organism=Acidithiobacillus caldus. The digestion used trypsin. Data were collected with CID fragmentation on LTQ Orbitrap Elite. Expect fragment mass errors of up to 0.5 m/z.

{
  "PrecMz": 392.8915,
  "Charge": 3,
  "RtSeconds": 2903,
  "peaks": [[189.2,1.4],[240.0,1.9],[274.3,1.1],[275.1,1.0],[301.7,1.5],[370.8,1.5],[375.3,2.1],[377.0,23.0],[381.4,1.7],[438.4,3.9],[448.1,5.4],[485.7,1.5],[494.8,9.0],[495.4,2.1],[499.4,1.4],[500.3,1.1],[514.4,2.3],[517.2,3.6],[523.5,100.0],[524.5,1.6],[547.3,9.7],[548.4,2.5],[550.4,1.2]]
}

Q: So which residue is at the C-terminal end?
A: Lysine, K.

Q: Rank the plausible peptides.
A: MGLNTLFRPK, 99%

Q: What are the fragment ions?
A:
y7^2: 438.4
y8^2: 494.8
y9-H2O^2: 514.4
b5: 517.2
y9^2: 523.5
y4: 547.3
y4 isotope: 548.4

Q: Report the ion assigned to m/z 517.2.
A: At m/z 517.2: b5, corresponding to the first 5 residues (MGLNT), charge 1+.

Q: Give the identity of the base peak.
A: mz=523.5; ion=y9^2; description=the last 9 residues (GLNTLFRPK), charge 2+

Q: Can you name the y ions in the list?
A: y4, y7, y8 and y9.

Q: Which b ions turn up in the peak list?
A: b5.